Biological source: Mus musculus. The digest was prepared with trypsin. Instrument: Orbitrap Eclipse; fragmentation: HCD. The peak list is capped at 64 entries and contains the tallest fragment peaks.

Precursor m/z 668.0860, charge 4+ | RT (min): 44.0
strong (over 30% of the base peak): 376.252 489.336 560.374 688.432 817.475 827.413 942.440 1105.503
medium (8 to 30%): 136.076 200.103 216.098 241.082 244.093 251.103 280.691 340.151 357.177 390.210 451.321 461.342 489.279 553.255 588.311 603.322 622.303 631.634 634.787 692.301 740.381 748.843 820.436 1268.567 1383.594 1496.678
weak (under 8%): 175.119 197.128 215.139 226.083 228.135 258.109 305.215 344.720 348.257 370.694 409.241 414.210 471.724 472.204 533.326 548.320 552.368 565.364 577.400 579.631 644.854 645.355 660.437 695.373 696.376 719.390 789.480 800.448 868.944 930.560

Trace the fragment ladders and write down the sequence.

Precursor m/z = 668.0860, charge = 4+, neutral mass = 2668.315 Da.

The y-ion series, read from the C-terminus, with a start of 19.018 (water plus a proton):
y1 175.119: +156.101 = R
y3 390.210: +215.091 = possibly N + T, or Q + S
y4 489.279: +99.069 = V
y5 603.322: +114.043 = N
y6 740.381: +137.059 = H
y7 827.413: +87.032 = S
y8 942.440: +115.027 = D
y9 1105.503: +163.063 = Y
y10 1268.567: +163.064 = Y
y11 1383.594: +115.027 = D
y12 1496.678: +113.084 = L/I
Gap between the last y ion and the whole peptide (MH+): 1172.64 = a gap, left open

b series, N-terminal end first, starting from the mass of a proton (1.007):
b1 376.252: +375.245 = A with the terminal +304.21
b2 489.336: +113.084 = L/I
b3 560.374: +71.038 = A
b4 688.432: +128.058 = Q
b5 817.475: +129.043 = E
b6 930.560: +113.085 = L/I

Given the precursor mass, the b ion at 930.560 and the y ion at 1496.678 break bonds that are 243.09 apart: possibly D + Q, or E + N, or G + W

These singly charged ions give only part of the sequence: (+304.21)-ALAQEL[gap 243.09]LDYYDSHNV[gap 215.091]R. Read L as L or I.

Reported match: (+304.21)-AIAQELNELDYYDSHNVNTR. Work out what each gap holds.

243.09: NE, 243.086 by calculation
215.091: NT, 215.091 by calculation
Peptide mass: 2668.305 Da (calculated).

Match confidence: almost certain
Labelled peaks: immonium Y (136.076); y1 (175.119); AQ internal (200.103); NT internal (216.098); NE-H2O internal (226.083); LN internal (228.135); NE internal (244.093); QE internal (258.109); whole tag (305.215); a1 (348.257); ELN internal (357.177); y6(2+) (370.694); b1 (376.252); y3 (390.210); y7(2+) (414.210); a2 (461.342); y8(2+) (471.724); NELD internal (472.204); y4 (489.279); b2 (489.336); y9(2+) (553.255); b3 (560.374); y5 (603.322); y10(2+) (634.787); a4 (660.437); b4 (688.432); y11(2+) (692.301); y6 (740.381); y12(2+) (748.843); a5 (789.480); b5-NH3 (800.448); b5 (817.475); y7 (827.413); b6 (930.560); y8 (942.440); y9 (1105.503); y10 (1268.567); y11 (1383.594); y12 (1496.678)